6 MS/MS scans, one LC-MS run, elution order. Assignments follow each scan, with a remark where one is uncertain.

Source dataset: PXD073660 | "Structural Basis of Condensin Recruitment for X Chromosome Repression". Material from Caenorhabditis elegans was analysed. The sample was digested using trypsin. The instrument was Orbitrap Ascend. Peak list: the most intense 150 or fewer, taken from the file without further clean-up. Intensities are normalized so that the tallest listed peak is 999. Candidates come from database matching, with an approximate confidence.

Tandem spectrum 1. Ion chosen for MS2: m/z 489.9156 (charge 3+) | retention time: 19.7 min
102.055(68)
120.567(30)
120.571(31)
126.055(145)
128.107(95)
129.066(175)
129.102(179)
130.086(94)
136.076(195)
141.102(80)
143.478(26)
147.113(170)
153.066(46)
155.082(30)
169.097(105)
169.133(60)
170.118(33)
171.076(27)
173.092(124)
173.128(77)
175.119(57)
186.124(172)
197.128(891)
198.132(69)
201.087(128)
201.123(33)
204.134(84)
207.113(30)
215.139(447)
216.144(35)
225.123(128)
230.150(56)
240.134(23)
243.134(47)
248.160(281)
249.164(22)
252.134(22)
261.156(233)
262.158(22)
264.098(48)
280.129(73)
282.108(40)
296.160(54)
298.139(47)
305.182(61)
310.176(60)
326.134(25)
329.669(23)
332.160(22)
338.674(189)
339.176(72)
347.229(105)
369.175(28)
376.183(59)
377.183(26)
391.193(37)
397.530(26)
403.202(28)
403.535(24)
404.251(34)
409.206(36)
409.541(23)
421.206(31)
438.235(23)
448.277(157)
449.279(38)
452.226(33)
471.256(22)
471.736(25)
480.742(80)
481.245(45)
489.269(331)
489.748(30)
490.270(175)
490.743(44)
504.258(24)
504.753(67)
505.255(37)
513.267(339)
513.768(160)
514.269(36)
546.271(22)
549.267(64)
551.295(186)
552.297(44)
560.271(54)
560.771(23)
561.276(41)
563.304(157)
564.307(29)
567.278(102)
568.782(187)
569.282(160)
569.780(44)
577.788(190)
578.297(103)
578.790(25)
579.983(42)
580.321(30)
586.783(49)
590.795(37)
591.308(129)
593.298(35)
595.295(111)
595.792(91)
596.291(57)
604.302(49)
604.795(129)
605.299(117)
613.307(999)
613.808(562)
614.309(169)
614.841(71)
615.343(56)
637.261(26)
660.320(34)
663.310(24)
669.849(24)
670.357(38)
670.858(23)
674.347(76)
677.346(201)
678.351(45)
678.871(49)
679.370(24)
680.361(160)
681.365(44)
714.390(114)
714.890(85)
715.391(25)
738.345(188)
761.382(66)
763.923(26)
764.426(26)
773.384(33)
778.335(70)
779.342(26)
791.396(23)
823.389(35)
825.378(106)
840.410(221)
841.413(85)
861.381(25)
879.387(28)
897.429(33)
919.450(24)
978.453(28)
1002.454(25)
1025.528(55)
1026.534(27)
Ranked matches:
1) EIAEK[+57.0215]YNDTVTK [medium, 75%]
What each peak is: 613.307 [y10^2], 613.808 [y10^2 M+1], 215.139 [a2], 513.267 [y8^2], 248.160 [y2], 840.410 [y7], 677.346 [y6], 136.076 [immonium Y], 577.788 [y9^2], 568.782 [y9-H2O^2], 129.102 [y1-H2O], 147.113 [y1], 614.309 [y10^2 M+2], 569.282 [y9-H2O^2 M+1], 513.768 [y8^2 M+1], 448.277 [y4], 563.304 [y5], 604.795 [y10-NH3^2], 225.123 [b2-H2O], 201.087 [internal AE], 173.092 [internal AE-CO], 605.299 [y10-NH3^2 M+1], 347.229 [y3], 130.086 [y1-NH3], 841.413 [y7 M+1], 173.128 [internal TV-CO], 102.055 [a1], 504.753 [y8-NH3^2], 549.267 [internal AEK[+57.0215]Y], 230.150 [y2-H2O], 1025.528 [y8], 296.160 [b3-H2O], 604.302 [y10-H2O^2], 243.134 [b2], 678.351 [y6 M+1], 569.780 [y9-H2O^2 M+2], 670.357 [y11^2 M+1], 449.279 [y4 M+1], 505.255 [y8-NH3^2 M+1], 409.206 [y10^3], 514.269 [y8^2 M+2], 216.144 [a2 M+1], 823.389 [y7-NH3], 660.320 [y6-NH3], 201.123 [internal TV], 773.384 [b6-H2O], 564.307 [y5 M+1], 1026.534 [y8 M+1], 1002.454 [b8-H2O], 669.849 [y11^2], 504.258 [y8-H2O^2], 409.541 [y10^3 M+1], 670.858 [y11^2 M+2], 791.396 [b6], 249.164 [y2 M+1], 546.271 [y5-NH3]

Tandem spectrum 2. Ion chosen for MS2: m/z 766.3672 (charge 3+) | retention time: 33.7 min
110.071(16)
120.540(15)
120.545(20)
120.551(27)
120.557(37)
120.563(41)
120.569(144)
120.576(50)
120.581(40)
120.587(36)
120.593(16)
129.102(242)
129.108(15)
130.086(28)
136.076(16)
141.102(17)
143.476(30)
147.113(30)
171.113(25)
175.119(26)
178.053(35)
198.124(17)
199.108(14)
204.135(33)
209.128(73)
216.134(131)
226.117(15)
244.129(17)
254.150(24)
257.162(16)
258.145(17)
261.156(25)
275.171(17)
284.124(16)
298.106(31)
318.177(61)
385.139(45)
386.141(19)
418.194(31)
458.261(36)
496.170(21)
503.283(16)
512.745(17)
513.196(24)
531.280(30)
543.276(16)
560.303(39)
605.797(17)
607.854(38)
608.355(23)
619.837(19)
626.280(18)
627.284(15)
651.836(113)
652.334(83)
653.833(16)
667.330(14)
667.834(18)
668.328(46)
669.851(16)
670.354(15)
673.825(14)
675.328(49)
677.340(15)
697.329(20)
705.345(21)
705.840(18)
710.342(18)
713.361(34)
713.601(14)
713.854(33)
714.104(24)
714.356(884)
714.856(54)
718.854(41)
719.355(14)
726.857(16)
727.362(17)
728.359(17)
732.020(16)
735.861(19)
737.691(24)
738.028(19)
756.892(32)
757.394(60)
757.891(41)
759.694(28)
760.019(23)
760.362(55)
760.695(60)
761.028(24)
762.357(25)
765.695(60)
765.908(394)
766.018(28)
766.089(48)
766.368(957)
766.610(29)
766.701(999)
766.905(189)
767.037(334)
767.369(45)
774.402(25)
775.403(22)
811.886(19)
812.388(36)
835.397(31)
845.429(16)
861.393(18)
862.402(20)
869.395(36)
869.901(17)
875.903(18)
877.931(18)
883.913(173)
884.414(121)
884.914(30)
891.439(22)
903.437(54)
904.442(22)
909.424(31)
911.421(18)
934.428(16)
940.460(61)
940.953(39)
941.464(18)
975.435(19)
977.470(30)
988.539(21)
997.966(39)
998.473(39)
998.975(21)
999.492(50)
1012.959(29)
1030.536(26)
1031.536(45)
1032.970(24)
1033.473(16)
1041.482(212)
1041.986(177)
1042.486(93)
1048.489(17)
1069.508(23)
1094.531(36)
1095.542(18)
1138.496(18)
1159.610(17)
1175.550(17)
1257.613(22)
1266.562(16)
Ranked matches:
1) SKSDIGSADNYQKEVDE[+57.0215]INK [medium, 70%]
What each peak is: 766.701 [parent^3 M+1], 766.368 [parent^3], 767.037 [parent^3 M+2], 129.102 [y1-H2O], 1041.482 [y18^2], 1041.986 [y18^2 M+1], 883.913 [y15^2], 216.134 [b2], 884.414 [y15^2 M+1], 1042.486 [y18^2 M+2], 940.460 [y16^2], 760.695 [parent-H2O^3 M+1], 760.362 [parent-H2O^3], 903.437 [y7], 675.328 [b7], 1031.536 [y8], 767.369 [parent^3 M+3], 718.854 [y11^2], 560.303 [y4], 997.966 [y17^2], 998.473 [y17^2 M+1], 812.388 [b15^2 M+1], 869.395 [b16^2], 418.194 [b4], 147.113 [y1], 884.914 [y15^2 M+2], 531.280 [b5], 130.086 [y1-NH3], 774.402 [y6], 762.357 [b14^2], 261.156 [y2], 1032.970 [y18-NH3^2], 761.028 [parent-H2O^3 M+2], 904.442 [y7 M+1], 775.403 [y6 M+1], 998.975 [y17^2 M+2], 862.402 [b9 M+1], 811.886 [b15^2], 975.435 [b10], 861.393 [b9], 710.342 [y11-NH3^2], 1138.496 [b11], 869.901 [b16^2 M+1], 244.129 [y2-NH3], 258.145 [internal IGS], 1159.610 [y9], 275.171 [a3], 198.124 [b2-H2O], 1033.473 [y18-NH3^2 M+1], 1266.562 [b12], 136.076 [immonium Y], 543.276 [y4-NH3], 503.283 [a5], 719.355 [y11^2 M+1], 199.108 [b2-NH3]

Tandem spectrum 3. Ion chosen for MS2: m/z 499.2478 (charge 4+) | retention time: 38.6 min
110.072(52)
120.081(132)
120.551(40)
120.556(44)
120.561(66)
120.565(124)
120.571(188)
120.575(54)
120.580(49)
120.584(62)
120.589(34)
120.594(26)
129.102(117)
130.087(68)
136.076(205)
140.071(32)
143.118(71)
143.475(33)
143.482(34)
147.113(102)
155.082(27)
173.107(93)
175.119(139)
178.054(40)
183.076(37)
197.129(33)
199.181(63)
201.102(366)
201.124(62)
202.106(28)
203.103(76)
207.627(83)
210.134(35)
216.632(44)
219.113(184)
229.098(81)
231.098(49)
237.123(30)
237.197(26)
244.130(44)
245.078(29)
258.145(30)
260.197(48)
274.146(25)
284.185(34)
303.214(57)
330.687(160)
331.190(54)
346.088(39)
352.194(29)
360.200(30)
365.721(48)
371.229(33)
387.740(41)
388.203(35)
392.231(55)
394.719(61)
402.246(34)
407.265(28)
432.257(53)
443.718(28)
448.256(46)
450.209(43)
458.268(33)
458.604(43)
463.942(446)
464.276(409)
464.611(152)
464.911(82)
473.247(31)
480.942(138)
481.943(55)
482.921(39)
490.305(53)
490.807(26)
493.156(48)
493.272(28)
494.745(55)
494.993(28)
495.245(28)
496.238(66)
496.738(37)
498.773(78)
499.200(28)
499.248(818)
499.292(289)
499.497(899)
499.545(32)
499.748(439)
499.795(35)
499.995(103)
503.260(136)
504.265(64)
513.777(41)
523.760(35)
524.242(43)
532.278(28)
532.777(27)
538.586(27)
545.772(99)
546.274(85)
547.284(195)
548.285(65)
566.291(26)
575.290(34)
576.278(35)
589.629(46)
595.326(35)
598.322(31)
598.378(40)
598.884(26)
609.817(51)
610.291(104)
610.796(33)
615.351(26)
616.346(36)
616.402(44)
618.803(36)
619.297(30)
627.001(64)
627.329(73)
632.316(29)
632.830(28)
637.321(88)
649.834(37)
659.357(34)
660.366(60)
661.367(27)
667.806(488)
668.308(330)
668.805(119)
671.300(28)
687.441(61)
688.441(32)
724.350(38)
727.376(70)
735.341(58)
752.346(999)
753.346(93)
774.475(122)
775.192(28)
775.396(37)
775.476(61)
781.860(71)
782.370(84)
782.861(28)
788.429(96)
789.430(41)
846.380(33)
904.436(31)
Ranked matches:
1) M[+15.9949]VNYREVT[-18.0106]VEDLDEKR [low, 55%]
2) M[+15.9949]VNYRE[-18.0106]VTVEDLDEKR [very low, 30%]
What each peak is (top candidate): 499.497 [parent^4 M+1], 499.248 [parent^4], 667.806 [b11^2], 499.748 [parent^4 M+2], 668.308 [b11^2 M+1], 136.076 [immonium Y], 547.284 [y4], 330.687 [y5^2], 175.119 [y1], 668.805 [b11^2 M+2], 610.291 [b10^2], 499.995 [parent^4 M+3], 545.772 [b9^2], 546.274 [b9^2 M+1], 207.627 [y3-H2O^2], 229.098 [b2-H2O], 781.860 [b13^2], 496.238 [b8^2], 548.285 [internal YREV], 660.366 [y5], 303.214 [y2], 494.745 [parent-H2O^4], 331.190 [y5^2 M+1], 432.257 [y3], 216.632 [y3^2], 724.350 [b12^2], 775.396 [y6], 496.738 [b8^2 M+1], 388.203 [y6^2], 846.380 [b14^2], 610.796 [b10^2 M+1], 904.436 [y7], 443.718 [y7-H2O^2], 494.993 [parent-NH3^4], 495.245 [parent-NH3^4 M+1], 661.367 [y5 M+1], 274.146 [y4^2]

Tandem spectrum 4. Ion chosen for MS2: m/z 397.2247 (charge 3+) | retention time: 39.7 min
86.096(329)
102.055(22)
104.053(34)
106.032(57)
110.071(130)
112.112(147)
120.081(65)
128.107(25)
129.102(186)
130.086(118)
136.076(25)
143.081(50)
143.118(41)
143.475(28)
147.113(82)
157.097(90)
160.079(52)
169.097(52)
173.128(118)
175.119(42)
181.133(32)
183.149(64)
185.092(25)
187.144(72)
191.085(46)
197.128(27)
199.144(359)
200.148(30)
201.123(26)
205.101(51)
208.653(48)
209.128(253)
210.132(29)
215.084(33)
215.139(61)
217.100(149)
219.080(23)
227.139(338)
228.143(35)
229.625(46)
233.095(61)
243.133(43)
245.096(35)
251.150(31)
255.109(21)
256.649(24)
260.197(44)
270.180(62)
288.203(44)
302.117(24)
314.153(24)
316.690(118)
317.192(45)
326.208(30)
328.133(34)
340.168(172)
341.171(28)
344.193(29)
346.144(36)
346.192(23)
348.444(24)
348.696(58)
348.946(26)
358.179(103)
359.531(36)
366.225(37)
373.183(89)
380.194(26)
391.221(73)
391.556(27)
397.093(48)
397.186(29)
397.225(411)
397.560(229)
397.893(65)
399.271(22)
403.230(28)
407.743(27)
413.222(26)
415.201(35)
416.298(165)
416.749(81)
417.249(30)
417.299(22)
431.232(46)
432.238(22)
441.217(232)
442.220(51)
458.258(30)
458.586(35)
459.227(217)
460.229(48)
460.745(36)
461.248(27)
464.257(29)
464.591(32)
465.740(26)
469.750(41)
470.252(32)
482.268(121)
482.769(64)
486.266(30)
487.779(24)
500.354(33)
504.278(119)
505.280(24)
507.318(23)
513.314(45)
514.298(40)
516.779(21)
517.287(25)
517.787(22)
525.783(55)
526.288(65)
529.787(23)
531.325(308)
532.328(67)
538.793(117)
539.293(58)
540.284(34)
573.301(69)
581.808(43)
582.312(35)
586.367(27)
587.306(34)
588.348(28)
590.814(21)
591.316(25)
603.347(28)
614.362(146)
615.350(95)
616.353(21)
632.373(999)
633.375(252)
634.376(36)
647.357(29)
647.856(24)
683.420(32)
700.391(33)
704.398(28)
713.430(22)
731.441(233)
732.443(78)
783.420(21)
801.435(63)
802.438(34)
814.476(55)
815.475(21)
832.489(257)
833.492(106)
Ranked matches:
1) [+26.0157]-ISMTVTDRIK [fairly high, 90%]
Order not fixed by the main ion series: none
What each peak is: 632.373 [y5], 397.225 [parent^3], 199.144 [a2], 227.139 [b2], 86.096 [immonium L/I], 531.325 [y4], 832.489 [y7], 209.128 [b2-H2O], 633.375 [y5 M+1], 731.441 [y6], 441.217 [b4-H2O], 397.560 [parent^3 M+1], 459.227 [b4], 129.102 [y1-H2O], 340.168 [b3-H2O], 416.298 [y3], 112.112 [a1], 614.362 [y5-H2O], 482.268 [y8^2], 316.690 [y5^2], 130.086 [y1-NH3], 173.128 [internal TV-CO], 833.492 [y7 M+1], 358.179 [b3], 615.350 [y5-NH3], 373.183 [internal TDR], 147.113 [y1], 416.749 [y7^2], 732.443 [y6 M+1], 391.221 [parent-H2O^3], 532.328 [y4 M+1], 397.893 [parent^3 M+2], 526.288 [y9^2 M+1], 482.769 [y8^2 M+1], 233.095 [internal MT], 525.783 [y9^2], 814.476 [y7-H2O], 442.220 [b4-H2O M+1], 205.101 [internal MT-CO], 460.229 [b4 M+1], 208.653 [y3^2], 431.232 [a4], 191.085 [internal SM-CO], 317.192 [y5^2 M+1], 513.314 [y4-H2O], 260.197 [y2], 514.298 [y4-NH3], 366.225 [y6^2], 634.376 [y5 M+2], 228.143 [b2 M+1], 104.053 [immonium M], 540.284 [b5-H2O], 215.084 [internal MT-H2O], 417.249 [y7^2 M+1], 486.266 [internal TDRI], 200.148 [a2 M+1], 210.132 [b2-H2O M+1], 341.171 [b3-H2O M+1], 391.556 [parent-H2O^3 M+1], 407.743 [y7-H2O^2], 201.123 [internal TV], 465.740 [b8^2], 219.080 [internal SM], 713.430 [y6-H2O], 417.299 [y3 M+1], 432.238 [a4 M+1], 399.271 [y3-NH3], 516.779 [y9-H2O^2], 815.475 [y7-H2O M+1], 616.353 [y5-NH3 M+1]

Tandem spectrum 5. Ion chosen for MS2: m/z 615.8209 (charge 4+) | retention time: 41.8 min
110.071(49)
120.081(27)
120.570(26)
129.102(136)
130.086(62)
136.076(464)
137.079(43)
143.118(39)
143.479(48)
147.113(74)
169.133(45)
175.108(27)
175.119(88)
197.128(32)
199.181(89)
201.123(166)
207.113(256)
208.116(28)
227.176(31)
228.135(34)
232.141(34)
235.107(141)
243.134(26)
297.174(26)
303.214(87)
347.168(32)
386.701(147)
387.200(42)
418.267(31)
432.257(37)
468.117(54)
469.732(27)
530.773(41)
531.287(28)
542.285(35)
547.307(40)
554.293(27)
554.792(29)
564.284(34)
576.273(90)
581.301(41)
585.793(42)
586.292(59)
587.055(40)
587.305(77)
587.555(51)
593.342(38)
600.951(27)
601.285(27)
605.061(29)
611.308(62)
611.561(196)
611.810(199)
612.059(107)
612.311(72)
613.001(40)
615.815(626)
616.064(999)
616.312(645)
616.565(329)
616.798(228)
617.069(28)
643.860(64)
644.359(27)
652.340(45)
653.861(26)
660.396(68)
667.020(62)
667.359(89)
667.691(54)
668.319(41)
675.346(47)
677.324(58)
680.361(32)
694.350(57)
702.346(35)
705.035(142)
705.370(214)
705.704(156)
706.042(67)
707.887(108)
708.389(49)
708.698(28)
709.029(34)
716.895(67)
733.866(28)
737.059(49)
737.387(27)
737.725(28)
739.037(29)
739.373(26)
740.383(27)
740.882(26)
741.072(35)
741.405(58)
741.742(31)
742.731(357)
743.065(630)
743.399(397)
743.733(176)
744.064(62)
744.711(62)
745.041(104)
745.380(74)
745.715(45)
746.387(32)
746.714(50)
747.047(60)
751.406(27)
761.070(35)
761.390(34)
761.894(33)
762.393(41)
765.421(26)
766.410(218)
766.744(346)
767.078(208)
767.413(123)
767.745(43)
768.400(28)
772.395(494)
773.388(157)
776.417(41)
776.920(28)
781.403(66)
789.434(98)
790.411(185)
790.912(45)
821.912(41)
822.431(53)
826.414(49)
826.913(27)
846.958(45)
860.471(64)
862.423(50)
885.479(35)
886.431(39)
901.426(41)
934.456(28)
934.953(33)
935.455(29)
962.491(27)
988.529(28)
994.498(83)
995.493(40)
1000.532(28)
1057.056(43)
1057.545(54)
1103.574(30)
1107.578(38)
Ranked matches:
1) YALNYQRPPLHIDK[+57.0215]FDEKR [very low, 25%]
2) YALNYQRPPLHID[+57.0215]KFDEKR [very low, 10%]
What each peak is (top candidate): 743.065 [y17^3 M+1], 136.076 [immonium Y], 743.399 [y17^3 M+2], 742.731 [y17^3], 766.744 [y18^3 M+1], 207.113 [a2], 766.410 [y18^3], 705.370 [y16^3 M+1], 767.078 [y18^3 M+2], 743.733 [y17^3 M+3], 705.704 [y16^3 M+2], 705.035 [y16^3], 235.107 [b2], 767.413 [y18^3 M+3], 667.359 [y15^3 M+1], 175.119 [y1], 303.214 [y2], 994.498 [y7], 706.042 [y16^3 M+3], 667.020 [y15^3], 677.324 [y5-NH3], 694.350 [y5], 667.691 [y15^3 M+2], 110.071 [immonium H], 137.079 [immonium Y M+1], 1057.056 [y16^2], 776.417 [y12^2], 995.493 [y7 M+1], 1107.578 [y8], 432.257 [y3], 554.792 [y8^2 M+1], 208.116 [a2 M+1], 776.920 [y12^2 M+1], 554.293 [y8^2], 120.081 [immonium F]

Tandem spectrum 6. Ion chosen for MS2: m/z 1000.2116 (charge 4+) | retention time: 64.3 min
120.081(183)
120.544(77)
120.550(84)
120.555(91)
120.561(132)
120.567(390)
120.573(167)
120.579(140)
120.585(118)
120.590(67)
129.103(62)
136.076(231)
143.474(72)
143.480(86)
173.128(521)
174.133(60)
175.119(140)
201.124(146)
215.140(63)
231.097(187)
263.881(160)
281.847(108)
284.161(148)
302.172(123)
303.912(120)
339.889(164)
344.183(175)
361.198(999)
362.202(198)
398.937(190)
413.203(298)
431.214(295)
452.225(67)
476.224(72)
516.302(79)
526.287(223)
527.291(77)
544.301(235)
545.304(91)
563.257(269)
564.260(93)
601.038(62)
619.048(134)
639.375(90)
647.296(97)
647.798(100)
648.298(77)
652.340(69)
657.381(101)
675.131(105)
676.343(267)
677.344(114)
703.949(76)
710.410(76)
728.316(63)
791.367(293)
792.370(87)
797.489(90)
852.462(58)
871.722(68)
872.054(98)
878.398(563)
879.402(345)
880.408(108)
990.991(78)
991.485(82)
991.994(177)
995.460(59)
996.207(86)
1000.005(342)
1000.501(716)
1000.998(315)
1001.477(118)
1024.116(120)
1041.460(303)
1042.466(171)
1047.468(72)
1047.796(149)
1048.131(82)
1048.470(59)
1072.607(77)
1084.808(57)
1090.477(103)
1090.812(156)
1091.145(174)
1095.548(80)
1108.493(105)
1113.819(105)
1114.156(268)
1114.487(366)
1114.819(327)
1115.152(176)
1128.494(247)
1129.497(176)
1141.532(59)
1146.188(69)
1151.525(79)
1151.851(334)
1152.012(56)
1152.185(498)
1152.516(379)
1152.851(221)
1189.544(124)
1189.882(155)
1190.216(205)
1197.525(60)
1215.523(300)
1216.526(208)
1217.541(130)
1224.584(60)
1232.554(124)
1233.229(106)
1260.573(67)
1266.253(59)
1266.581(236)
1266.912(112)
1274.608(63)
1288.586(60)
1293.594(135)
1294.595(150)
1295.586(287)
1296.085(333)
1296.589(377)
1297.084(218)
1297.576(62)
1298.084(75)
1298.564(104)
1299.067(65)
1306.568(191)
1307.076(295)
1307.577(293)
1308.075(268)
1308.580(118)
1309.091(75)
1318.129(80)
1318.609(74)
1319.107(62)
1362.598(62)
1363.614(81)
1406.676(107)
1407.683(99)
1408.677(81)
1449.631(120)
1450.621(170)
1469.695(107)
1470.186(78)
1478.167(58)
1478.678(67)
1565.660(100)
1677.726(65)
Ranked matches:
1) SITEIIAEADNNIPSEQIDKDIDSFSSYSDISDWR with an aluminium ion in place of three protons (+23.958 Da); the site is not settled [fairly high, 90%]
What each peak is: 361.198 [y2], 878.398 [y7], 173.128 [a2], 879.402 [y7 M+1], 1041.460 [y8], 1215.523 [y10], 413.203 [b4-H2O], 431.214 [b4], 791.367 [y6], 563.257 [y4], 676.343 [y5], 1128.494 [y9], 1266.581 [y33^3], 544.301 [b5], 136.076 [immonium Y], 526.287 [b5-H2O], 1216.526 [y10 M+1], 362.202 [y2 M+1], 231.097 [internal TE], 120.081 [immonium F], 1129.497 [y9 M+1], 344.183 [internal ITE], 1042.466 [y8 M+1], 284.161 [b3-H2O], 201.124 [b2], 175.119 [y1], 302.172 [b3], 1024.116 [y26^3], 1449.631 [y12], 677.344 [y5 M+1], 1266.912 [y33^3 M+1], 880.408 [y7 M+2], 1298.564 [y22-H2O^2], 657.381 [b6], 564.260 [y4 M+1], 545.304 [b5 M+1], 639.375 [b6-H2O], 792.370 [y6 M+1], 516.302 [a5], 527.291 [b5-H2O M+1], 710.410 [b7-H2O], 1318.609 [b24^2], 476.224 [y3], 1478.678 [y25^2 M+1], 1677.726 [y14], 1299.067 [y22-H2O^2 M+1], 215.140 [internal IT], 1362.598 [y11], 1319.107 [b24^2 M+1], 174.133 [a2 M+1], 1197.525 [y10-H2O], 1478.167 [y25^2]